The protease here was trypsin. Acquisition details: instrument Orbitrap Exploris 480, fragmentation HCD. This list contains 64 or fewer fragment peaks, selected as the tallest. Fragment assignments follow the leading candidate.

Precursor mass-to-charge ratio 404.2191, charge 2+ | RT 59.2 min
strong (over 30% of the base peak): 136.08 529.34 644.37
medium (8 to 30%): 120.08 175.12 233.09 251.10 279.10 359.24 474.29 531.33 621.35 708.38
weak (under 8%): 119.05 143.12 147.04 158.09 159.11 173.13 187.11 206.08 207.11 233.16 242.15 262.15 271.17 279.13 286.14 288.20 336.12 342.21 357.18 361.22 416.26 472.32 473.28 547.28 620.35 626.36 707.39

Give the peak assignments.
175.12 is y1 +R, 288.20 is y2 +I, 359.24 is y3 +A, 472.32 is y4 +L, 529.34 is y5 +G, 644.37 is y6 +D, 279.10 is b2 +YD, 336.12 is b3 +G, 158.09 is y1-17, 271.17 is y2-17, 342.21 is y3-17, 626.36 is y6-18, 251.10 is a2, 242.15 is internal GLA, 286.14 is internal DGL, 357.18 is internal DGLA, 136.08 is immonium Y

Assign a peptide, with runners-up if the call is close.
YDGLAIR
Confidence: fairly high

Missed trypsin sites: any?
No.